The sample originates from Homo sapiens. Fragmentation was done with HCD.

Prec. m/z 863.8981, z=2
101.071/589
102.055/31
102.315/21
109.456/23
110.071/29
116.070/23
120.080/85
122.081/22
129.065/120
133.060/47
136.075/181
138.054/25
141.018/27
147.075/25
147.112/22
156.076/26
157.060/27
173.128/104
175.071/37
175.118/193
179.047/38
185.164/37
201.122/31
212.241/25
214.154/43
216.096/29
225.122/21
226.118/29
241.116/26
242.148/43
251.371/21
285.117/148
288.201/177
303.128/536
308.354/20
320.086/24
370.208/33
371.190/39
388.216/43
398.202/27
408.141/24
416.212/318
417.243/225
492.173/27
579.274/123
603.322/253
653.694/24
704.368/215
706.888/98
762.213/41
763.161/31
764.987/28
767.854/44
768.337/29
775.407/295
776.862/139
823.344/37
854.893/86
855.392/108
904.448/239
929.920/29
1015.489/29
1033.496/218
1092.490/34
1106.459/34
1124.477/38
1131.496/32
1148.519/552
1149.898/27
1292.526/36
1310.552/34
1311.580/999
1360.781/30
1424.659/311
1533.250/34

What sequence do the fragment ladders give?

For precursor m/z 863.8981 and charge 2+: neutral mass 1725.782 Da.

y series | from C-terminus | start H2O + H+ (19.018):
y1 175.118: +156.100 = R
y2 288.201: +113.083 = L/I
y3 417.243: +129.042 = E
y4 603.322: +186.079 = W
y5 704.368: +101.046 = T
y6 775.407: +71.039 = A
y7 904.448: +129.041 = E
y8 1033.496: +129.048 = E
y9 1148.519: +115.023 = D
y10 1311.580: +163.061 = Y
y11 1424.659: +113.079 = L/I
MH+ - last y ion: 302.13 = a gap, left open

For the b series, read from the N-terminus and start from a proton (1.007):
b2 175.071: +174.064 = maybe S + S
b3 303.128: +128.057 = Q
b4 416.212: +113.084 = L/I
b5 579.274: +163.062 = Y
b7 823.344: +244.070 = a mass that would fit D + E, or M(+15.99) + P
b(n) 1124.477: +301.133 = a gap, left open
b(n) 1310.552: +186.075 = W
MH+ minus water minus the last b ion: 398.23 = a gap, left open

These steps get as far as [174.064 Da]QLYDEEATWELR, leaving the gaps open. L = Leu or Ile.

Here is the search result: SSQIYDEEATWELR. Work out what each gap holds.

- SS: calculated 174.064, observed 174.064
Total: 1725.785 Da calculated, 1725.782 Da from the precursor.

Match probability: 0.99
Interpreted peaks: 175.118 = y1, 288.201 = y2, 417.243 = y3, 603.322 = y4, 704.368 = y5, 775.407 = y6, 904.448 = y7, 1033.496 = y8, 1148.519 = y9, 1311.580 = y10, 1424.659 = y11, 776.862 = y12++, 175.071 = b2, 303.128 = b3, 416.212 = b4, 579.274 = b5, 823.344 = b7, 1124.477 = b10, 1310.552 = b11, 1015.489 = y8-H2O, 1131.496 = y9-NH3, 767.854 = y12-H2O++, 157.060 = b2-H2O, 285.117 = b3-H2O, 398.202 = b4-H2O, 1106.459 = b10-H2O, 1292.526 = b11-H2O, 147.075 = a2, 388.216 = a4, 854.893 = prec-H2O++, 214.154 = int QI-CO, 216.096 = int SQ, 242.148 = int QI, 408.141 = int YDE, 101.071 = imm(Q), 102.055 = imm(E), 136.075 = imm(Y), 855.392 = prec-H2O++ iso1